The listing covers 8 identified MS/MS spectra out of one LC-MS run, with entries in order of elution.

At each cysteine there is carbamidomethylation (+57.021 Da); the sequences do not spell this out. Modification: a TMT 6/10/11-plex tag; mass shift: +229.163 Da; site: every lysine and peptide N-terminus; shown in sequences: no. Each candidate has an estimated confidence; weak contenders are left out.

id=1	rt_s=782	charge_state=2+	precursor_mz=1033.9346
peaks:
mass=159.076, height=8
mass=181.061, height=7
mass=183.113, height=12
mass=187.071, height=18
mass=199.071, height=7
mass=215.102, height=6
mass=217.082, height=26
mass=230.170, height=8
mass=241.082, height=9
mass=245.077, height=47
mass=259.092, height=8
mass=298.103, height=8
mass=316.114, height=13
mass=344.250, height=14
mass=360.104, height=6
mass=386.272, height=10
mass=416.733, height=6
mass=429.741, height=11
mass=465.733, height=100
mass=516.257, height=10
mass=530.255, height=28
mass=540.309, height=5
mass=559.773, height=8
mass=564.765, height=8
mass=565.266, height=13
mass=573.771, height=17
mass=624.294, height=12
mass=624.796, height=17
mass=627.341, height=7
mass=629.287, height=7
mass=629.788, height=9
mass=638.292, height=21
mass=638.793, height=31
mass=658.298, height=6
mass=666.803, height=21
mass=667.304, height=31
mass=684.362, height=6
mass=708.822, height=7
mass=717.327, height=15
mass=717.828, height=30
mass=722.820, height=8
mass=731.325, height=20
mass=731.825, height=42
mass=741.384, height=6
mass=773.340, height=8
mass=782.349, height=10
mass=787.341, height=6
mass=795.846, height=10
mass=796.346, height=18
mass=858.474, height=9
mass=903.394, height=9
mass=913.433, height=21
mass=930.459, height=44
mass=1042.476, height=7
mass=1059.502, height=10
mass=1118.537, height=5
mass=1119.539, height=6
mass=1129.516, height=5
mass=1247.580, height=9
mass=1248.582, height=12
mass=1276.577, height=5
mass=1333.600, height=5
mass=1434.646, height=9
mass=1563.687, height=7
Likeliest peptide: RGGGSGGGDESEGEEVDED
Match confidence: 0.90
PTMs: only the fixed ones
Calculated monoisotopic mass: 2065.8511 Da
Annotated peaks:
465.733 → b9²⁺
245.077 → y2-H2O
930.459 → b9
667.304 → b13²⁺ isotope
638.793 → b12²⁺ isotope
530.255 → b10²⁺
217.082 → internal-ES
638.292 → b12²⁺
913.433 → b9-NH3
666.803 → b13²⁺
731.325 → b14²⁺
796.346 → b15²⁺ isotope
187.071 → internal-EG
573.771 → b11²⁺
316.114 → internal-EGE
386.272 → b1
1059.502 → b10
795.846 → b15²⁺
241.082 → internal-EE-H2O
629.788 → b12-H2O²⁺ isotope
298.103 → internal-EGE-H2O
230.170 → tag ion
159.076 → internal-EG-CO
564.765 → b11-H2O²⁺
259.092 → internal-EE
199.071 → internal-ES-H2O
627.341 → b5-NH3
629.287 → b12-H2O²⁺
1042.476 → b10-NH3
684.362 → b6-NH3
741.384 → b7-NH3
215.102 → internal-VD
360.104 → y3-H2O
540.309 → b4-NH3
1129.516 → b11-NH3

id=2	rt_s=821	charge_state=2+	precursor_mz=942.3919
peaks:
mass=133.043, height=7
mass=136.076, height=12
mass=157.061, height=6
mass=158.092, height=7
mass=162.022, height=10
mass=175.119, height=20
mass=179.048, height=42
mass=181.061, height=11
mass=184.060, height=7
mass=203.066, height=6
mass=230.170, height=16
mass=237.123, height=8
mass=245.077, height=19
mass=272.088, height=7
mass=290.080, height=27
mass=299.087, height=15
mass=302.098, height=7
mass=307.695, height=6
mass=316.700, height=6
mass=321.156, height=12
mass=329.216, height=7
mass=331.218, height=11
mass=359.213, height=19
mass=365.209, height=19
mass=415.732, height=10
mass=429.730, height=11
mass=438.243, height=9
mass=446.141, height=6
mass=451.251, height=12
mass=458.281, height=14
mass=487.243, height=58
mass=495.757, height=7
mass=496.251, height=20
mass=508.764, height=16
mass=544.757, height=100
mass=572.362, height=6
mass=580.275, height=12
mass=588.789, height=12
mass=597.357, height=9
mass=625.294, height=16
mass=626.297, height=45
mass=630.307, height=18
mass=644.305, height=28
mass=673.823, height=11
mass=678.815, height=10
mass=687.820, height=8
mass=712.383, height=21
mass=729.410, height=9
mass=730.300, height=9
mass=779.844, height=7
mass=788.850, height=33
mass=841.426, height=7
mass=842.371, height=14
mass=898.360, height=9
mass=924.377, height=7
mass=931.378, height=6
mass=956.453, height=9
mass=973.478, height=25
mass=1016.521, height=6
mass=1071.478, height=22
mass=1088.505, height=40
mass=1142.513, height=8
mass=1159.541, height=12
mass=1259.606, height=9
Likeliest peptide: EVRDEDDAQSSDEC
Match confidence: 0.99
PTMs: only the fixed ones
Calculated monoisotopic mass: 1882.7690 Da
Annotated peaks:
544.757 → b7²⁺
179.048 → y1
1088.505 → b7
788.850 → b12²⁺
644.305 → b9²⁺
290.080 → y2-H2O
973.478 → b6
1071.478 → b7-NH3
712.383 → b4-NH3
359.213 → b1
245.077 → internal-DE
230.170 → tag ion
458.281 → b2
580.275 → b8²⁺
1159.541 → b8
331.218 → a1
678.815 → b10-H2O²⁺
597.357 → b3-NH3
729.410 → b4
956.453 → b6-NH3
1142.513 → b8-NH3
687.820 → b10²⁺
302.098 → internal-DDA
133.043 → immonium C(cam)
779.844 → b12-H2O²⁺
841.426 → b5-NH3
203.066 → internal-SD

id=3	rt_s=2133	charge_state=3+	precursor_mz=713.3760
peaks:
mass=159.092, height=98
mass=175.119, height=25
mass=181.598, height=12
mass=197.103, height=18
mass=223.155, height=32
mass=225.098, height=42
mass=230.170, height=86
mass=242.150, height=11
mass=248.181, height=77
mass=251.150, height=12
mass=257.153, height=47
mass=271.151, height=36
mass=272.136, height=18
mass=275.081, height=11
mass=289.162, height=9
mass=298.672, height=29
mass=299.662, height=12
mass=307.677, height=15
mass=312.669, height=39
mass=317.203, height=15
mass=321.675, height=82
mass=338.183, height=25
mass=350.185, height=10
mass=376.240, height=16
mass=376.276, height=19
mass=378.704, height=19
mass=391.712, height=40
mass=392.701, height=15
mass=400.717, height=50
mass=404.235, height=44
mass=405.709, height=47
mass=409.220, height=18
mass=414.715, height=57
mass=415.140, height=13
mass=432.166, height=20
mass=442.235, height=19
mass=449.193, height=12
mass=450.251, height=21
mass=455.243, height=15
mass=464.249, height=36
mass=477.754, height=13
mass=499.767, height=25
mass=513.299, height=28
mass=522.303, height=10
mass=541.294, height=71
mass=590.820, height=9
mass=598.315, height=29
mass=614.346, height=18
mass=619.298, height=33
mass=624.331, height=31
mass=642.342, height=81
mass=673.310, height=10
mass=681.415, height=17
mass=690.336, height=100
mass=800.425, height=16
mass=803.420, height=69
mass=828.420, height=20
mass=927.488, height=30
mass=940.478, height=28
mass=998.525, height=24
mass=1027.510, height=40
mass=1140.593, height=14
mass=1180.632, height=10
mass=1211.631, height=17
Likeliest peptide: SSHTWVALSHIAGLCNR
Match confidence: 0.99
PTMs: only the fixed ones
Calculated monoisotopic mass: 2137.1054 Da
Protein: Sodium/potassium-transporting ATPase subunit alpha-3 (Atp1a3, P06687)
Annotated peaks:
690.336 → y6
159.092 → immonium W
230.170 → tag ion
321.675 → b4²⁺
642.342 → b4
541.294 → b3
803.420 → y7
414.715 → b5²⁺
405.709 → b5-H2O²⁺
404.235 → b2
225.098 → y3²⁺
1027.510 → y9
312.669 → b4-H2O²⁺
271.151 → b3²⁺
464.249 → b6²⁺
619.298 → y5
223.155 → internal-HI-CO
624.331 → b4-H2O
927.488 → b6
940.478 → y8
513.299 → a3
175.119 → y1
499.767 → b7²⁺
338.183 → internal-LSH
998.525 → b7
828.420 → b5
432.166 → y3-NH3
614.346 → a4
409.220 → internal-ALSH
272.136 → y2-NH3
1211.631 → y11
800.425 → a5
376.240 → a2
455.243 → b6-H2O²⁺
317.203 → b1
1140.593 → y10
251.150 → internal-HI
449.193 → y3
242.150 → internal-IAG
275.081 → internal-CN
673.310 → y6-NH3
1180.632 → b9-H2O
590.820 → b9-H2O²⁺
289.162 → y2

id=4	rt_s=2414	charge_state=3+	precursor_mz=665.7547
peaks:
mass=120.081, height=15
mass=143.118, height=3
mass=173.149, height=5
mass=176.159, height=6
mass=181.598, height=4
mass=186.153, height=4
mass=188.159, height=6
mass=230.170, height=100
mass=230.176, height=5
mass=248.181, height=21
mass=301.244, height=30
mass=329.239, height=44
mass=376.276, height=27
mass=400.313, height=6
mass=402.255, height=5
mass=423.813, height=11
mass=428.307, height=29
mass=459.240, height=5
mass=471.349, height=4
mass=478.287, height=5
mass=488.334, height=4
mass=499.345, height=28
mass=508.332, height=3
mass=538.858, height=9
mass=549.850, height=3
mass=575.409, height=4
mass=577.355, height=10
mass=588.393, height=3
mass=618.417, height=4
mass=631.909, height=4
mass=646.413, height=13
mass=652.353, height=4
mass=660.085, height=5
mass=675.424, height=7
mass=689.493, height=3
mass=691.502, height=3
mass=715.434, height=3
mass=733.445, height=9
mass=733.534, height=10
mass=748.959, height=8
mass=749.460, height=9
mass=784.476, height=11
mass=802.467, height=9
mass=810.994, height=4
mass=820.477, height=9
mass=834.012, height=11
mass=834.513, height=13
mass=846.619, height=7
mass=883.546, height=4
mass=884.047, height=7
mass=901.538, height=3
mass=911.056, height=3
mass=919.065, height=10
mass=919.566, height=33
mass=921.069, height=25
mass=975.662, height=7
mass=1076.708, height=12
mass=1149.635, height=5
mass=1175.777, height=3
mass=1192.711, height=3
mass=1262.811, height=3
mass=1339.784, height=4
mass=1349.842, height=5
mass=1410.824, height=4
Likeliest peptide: VVAFSSVTELKK
Match confidence: 0.99
PTMs: only the fixed ones
Calculated monoisotopic mass: 1994.2384 Da
Protein: ATP-dependent 6-phosphofructokinase, liver type (Pfkl, P30835)
Annotated peaks:
230.170 → tag ion
329.239 → b1
301.244 → a1
428.307 → b2
499.345 → b3
376.276 → y1
120.081 → immonium F
646.413 → b4
834.513 → y11²⁺ isotope
1076.708 → y5
784.476 → y10²⁺
834.012 → y11²⁺
423.813 → y3²⁺
733.534 → y2
820.477 → b6
802.467 → b6-H2O
733.445 → b5
538.858 → y5²⁺
749.460 → y9²⁺ isotope
748.959 → y9²⁺
675.424 → y8²⁺
846.619 → y3
975.662 → y4
400.313 → a2
1349.842 → y8
1149.635 → b9
488.334 → y4²⁺
631.909 → y7²⁺
471.349 → a3
618.417 → a4
1262.811 → y7
715.434 → b5-H2O
588.393 → y6²⁺
1175.777 → y6
901.538 → b7-H2O

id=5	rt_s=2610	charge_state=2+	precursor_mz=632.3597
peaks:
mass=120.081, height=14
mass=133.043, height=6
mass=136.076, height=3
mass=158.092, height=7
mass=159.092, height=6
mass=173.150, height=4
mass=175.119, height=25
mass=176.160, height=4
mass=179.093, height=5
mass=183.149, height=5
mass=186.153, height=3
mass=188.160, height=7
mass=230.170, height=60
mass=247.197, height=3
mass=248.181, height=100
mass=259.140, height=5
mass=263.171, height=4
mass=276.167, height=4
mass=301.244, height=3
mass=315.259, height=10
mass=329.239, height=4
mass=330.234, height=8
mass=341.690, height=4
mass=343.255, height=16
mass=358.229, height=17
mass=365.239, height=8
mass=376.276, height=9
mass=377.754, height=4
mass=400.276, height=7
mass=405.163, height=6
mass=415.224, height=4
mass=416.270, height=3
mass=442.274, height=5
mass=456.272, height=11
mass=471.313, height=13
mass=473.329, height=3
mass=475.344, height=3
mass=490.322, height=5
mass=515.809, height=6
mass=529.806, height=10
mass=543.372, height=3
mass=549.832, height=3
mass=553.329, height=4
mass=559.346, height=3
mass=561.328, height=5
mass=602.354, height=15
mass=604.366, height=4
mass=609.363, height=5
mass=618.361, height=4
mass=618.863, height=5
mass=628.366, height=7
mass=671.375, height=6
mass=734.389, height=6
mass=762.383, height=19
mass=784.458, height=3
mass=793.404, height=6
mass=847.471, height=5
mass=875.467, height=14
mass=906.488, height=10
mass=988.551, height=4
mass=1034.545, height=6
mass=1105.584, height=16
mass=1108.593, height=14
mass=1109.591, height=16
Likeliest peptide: QLMCLLTR
Match confidence: 0.99
PTMs: only the fixed ones
Calculated monoisotopic mass: 1262.7042 Da
Protein: E3 ubiquitin-protein ligase UBR4 (Ubr4, Q2TL32)
Annotated peaks:
230.170 → tag ion
175.119 → y1
762.383 → b4
358.229 → b1
602.354 → b3
875.467 → b5
471.313 → b2
906.488 → y7
330.234 → a1
158.092 → y1-NH3
793.404 → y6
133.043 → immonium C(cam)
734.389 → a4
405.163 → internal-LMC
847.471 → a5
259.140 → y2-NH3
988.551 → b6
276.167 → y2

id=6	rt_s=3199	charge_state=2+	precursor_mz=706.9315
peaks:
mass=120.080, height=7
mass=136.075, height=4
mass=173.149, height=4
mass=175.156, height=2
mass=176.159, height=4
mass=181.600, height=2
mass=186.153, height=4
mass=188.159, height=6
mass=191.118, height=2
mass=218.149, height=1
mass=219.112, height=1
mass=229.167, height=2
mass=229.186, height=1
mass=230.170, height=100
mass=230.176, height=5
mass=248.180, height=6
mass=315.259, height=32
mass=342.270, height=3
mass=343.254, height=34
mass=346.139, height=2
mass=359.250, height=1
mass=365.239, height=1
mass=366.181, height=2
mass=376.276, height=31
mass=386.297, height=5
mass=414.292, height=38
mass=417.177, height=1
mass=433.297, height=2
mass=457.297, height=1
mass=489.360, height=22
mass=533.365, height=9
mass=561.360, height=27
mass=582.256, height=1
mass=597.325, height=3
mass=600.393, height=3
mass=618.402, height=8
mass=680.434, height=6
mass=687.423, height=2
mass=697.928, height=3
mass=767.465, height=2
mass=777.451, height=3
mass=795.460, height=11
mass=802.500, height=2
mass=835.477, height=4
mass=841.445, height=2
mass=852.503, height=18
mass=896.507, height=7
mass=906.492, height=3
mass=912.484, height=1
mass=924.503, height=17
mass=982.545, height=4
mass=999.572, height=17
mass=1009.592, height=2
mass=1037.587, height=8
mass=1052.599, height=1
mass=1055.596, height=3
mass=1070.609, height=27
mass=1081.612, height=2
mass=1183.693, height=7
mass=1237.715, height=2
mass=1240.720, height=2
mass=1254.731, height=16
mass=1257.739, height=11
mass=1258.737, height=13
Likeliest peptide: IAFFSELK
Match confidence: 0.99
PTMs: only the fixed ones
Calculated monoisotopic mass: 1411.8481 Da
Protein: Trafficking protein particle complex subunit 11 (Trappc11, D3ZHI8)
Annotated peaks:
230.170 → tag ion
414.292 → b2
343.254 → b1
315.259 → a1
376.276 → y1
1070.609 → y7
561.360 → b3
489.360 → y2
852.503 → y5
999.572 → y6
924.503 → b6
795.460 → b5
533.365 → a3
1037.587 → b7
618.402 → y3
120.080 → immonium F
896.507 → a6
386.297 → a2
835.477 → y5-NH3
982.545 → y6-NH3
906.492 → b6-H2O
777.451 → b5-H2O
600.393 → y3-H2O
697.928 → parent-H2O²⁺
767.465 → a5
1009.592 → a7
366.181 → internal-AFF
191.118 → internal-AF-CO
687.423 → y4-H2O
1052.599 → y7-H2O
219.112 → internal-AF
359.250 → y1-NH3

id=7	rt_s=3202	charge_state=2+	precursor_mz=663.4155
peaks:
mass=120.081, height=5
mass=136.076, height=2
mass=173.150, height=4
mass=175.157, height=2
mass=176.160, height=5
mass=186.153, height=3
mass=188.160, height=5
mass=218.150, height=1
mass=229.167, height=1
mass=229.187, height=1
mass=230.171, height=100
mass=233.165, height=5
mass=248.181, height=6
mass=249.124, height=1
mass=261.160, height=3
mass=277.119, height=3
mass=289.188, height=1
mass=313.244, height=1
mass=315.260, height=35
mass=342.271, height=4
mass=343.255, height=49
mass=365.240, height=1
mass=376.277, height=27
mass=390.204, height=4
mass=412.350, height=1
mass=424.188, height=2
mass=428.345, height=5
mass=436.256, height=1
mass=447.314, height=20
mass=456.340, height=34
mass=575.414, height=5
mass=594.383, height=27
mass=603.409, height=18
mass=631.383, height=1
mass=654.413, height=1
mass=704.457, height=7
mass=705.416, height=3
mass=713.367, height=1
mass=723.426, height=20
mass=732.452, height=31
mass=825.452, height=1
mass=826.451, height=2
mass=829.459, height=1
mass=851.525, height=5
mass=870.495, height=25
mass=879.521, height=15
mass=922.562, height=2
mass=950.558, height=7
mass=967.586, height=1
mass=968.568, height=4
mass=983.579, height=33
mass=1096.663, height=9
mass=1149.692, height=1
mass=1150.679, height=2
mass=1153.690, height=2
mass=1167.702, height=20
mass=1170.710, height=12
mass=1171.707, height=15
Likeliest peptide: ILFEFAK
Match confidence: 0.99
PTMs: only the fixed ones
Calculated monoisotopic mass: 1324.8161 Da
Protein: Adenylate cyclase type 9 (Adcy9, M0R5U4)
Annotated peaks:
230.171 → tag ion
343.255 → b1
315.260 → a1
456.340 → b2
983.579 → y6
732.452 → b4
376.277 → y1
594.383 → y3
870.495 → y5
723.426 → y4
447.314 → y2
603.409 → b3
879.521 → b5
704.457 → a4
950.558 → b6
851.525 → a5
428.345 → a2
233.165 → internal-LF-CO
575.414 → a3
120.081 → immonium F
390.204 → internal-LFE
705.416 → y4-H2O
261.160 → internal-LF
277.119 → internal-FE
922.562 → a6
424.188 → internal-FEF
654.413 → parent-H2O²⁺
249.124 → internal-FE-CO

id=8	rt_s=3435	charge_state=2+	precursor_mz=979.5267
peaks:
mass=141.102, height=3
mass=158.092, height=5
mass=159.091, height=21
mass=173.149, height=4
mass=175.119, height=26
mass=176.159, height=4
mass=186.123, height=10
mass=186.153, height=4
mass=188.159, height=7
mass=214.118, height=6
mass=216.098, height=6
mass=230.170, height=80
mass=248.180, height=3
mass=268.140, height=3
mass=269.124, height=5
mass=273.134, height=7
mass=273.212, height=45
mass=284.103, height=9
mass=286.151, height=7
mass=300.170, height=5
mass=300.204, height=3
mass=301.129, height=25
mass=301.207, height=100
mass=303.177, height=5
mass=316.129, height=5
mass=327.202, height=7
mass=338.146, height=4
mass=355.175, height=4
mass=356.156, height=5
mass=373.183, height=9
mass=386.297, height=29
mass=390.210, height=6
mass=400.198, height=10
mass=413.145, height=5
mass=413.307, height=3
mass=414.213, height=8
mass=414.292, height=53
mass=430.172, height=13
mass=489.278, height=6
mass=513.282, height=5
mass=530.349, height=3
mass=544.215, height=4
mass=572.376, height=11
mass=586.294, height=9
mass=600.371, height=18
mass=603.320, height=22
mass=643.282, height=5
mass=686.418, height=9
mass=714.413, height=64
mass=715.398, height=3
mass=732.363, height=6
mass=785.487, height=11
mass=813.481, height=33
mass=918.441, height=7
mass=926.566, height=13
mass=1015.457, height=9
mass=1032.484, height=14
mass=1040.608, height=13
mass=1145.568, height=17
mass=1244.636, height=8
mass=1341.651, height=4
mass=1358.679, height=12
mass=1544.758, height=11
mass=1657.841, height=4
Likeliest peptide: AIWNVINWENVSQR
Match confidence: 0.99
PTMs: only the fixed ones
Calculated monoisotopic mass: 1957.0373 Da
Protein: Superoxide dismutase [Mn], mitochondrial (Sod2, P07895)
Annotated peaks:
301.207 → b1
230.170 → tag ion
714.413 → b4
414.292 → b2
273.212 → a1
813.481 → b5
386.297 → a2
175.119 → y1
301.129 → internal-WN
603.320 → y5
159.091 → immonium W
600.371 → b3
1145.568 → y9
1032.484 → y8
1040.608 → b7
926.566 → b6
430.172 → internal-NWE
1358.679 → y11
785.487 → a5
572.376 → a3
1544.758 → y12
186.123 → internal-NV-CO
400.198 → internal-WNV
1015.457 → y8-NH3
373.183 → y3-NH3
586.294 → y5-NH3
686.418 → a4
1244.636 → y10
414.213 → internal-IWN
918.441 → y7
286.151 → y2-NH3
273.134 → internal-WN-CO
327.202 → internal-NVI
390.210 → y3
732.363 → y6
216.098 → internal-SQ
489.278 → y4
214.118 → internal-NV
158.092 → y1-NH3
300.170 → internal-IW
303.177 → y2
316.129 → internal-WE
513.282 → internal-IWNV
1341.651 → y11-NH3
1657.841 → y13
544.215 → internal-NWEN

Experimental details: Origin (species): Rattus norvegicus. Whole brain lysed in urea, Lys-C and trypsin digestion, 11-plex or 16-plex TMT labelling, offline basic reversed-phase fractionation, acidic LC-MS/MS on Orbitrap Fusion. Sample details: material: whole brain. The protease used was trypsin. Spectra from Orbitrap Fusion, fragmentation method HCD.